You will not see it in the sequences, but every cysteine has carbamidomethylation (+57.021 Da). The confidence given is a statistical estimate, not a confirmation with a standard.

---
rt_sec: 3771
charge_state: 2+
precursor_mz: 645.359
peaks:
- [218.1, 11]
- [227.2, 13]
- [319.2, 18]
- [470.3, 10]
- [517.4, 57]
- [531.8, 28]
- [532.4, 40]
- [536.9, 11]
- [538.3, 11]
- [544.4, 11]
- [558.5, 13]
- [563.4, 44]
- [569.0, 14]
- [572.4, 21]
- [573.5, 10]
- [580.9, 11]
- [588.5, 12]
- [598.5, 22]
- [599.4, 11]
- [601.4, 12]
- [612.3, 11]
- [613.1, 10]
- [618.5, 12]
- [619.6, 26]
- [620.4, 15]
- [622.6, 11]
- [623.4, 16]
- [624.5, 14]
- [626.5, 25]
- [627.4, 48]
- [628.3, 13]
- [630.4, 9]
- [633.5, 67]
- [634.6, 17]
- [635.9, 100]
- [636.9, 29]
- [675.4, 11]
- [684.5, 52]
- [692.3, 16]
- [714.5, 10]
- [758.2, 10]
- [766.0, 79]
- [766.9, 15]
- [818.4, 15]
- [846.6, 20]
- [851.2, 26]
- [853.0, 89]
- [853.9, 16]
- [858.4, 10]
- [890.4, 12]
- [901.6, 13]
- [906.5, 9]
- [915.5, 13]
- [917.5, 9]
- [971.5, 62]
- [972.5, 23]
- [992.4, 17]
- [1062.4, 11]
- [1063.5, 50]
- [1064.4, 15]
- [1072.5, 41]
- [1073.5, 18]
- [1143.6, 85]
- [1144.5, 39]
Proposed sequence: ILAGDKPYITAQ
Assignment confidence: high
Could also be: n/a
Mods: none; Molecular formula: C59H96N14O18; Calculated mass: 1288.7027 Da; Intensity explained: 37%; Backbone bonds with an ion: 8 of 11; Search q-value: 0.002; Protein's organism: Magallana gigas; Neutral mass: 1288.703 Da; Stretches of unproven order: G4-D5, P7-Y8
Ions assigned:
  218.1 y2
  319.2 y3
  692.3 y6
  992.4 y9
  1063.5 y10
  532.4 y10++
  227.2 b2
  470.3 b5
  858.4 b8
  971.5 b9
  1072.5 b10
  1143.6 b11
  572.4 b11++
  635.9 p-H2O++
  972.5 b9 isotope
  1064.4 y10 isotope
  1073.5 b10 isotope
  1144.5 b11 isotope

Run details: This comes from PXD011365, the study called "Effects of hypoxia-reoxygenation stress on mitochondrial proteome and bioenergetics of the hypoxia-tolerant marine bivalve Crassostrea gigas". The sample under study is from Magallana gigas. Conditions of this sample: material: gill mitochondria; extract: phosphoprotein-enriched mitochondrial proteins. The digest was prepared with trypsin. Note that fragmentation was by CID. Expect fragment mass errors of up to 0.5 m/z.